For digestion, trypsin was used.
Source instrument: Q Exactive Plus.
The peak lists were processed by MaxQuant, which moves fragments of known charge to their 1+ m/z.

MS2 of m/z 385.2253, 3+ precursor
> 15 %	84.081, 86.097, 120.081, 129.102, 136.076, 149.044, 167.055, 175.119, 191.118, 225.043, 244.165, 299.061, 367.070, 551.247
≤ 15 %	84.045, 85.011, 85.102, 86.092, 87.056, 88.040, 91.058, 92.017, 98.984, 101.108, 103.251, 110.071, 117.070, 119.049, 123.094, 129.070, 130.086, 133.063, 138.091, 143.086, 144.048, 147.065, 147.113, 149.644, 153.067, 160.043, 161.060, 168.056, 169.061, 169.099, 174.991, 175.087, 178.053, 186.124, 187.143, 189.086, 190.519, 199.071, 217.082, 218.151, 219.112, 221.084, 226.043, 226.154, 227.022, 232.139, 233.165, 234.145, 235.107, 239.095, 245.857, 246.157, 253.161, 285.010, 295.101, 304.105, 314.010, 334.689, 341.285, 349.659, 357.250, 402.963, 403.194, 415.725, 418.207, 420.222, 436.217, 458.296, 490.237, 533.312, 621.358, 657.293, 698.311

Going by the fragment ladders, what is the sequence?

The precursor sits at m/z 385.2253 with charge 3+, so the neutral mass is 1152.654 Da.

Reading the y ions from the C-terminus, with water plus a proton (19.018) as the start:
y1 147.113: +128.095 = K
y2 244.165: +97.052 = P
y3 357.250: +113.085 = L/I
y4 458.296: +101.046 = T
y5 621.358: +163.062 = Y
MH+ minus the last y ion: 532.30 = a gap that this step does not resolve

Take a proton (1.007) as the start and read the b series from the N-terminus:
b2 186.124: +185.117 = maybe G + K; order not shown
b4 420.222: +234.098 = maybe A + Y, or F + S, or H + P; order not shown
b5 533.312: +113.090 = L/I

These singly charged ions give only part of the sequence: (185.117 Da)(234.098 Da)LYTLPK. Mass does not tell L from I, so L stands for either.

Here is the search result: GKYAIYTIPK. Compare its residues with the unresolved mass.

185.117 Da is GK, whose residues add up to 185.116.
234.098 Da is YA, whose residues add up to 234.100.
Whole peptide: calculated 1152.654 Da, measured 1152.654.

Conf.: almost certain, 99%
Marked peaks:
mz,ion
84.08,imm K-NH3
86.10,imm L/I
101.11,imm K
129.10,y1-H2O
130.09,y1-NH3
136.08,imm Y
147.11,y1
169.10,b2-NH3
186.12,b2
226.15,y2-H2O
244.17,y2
357.25,y3
403.19,b4-NH3
420.22,b4
458.30,y4
533.31,b5
621.36,y5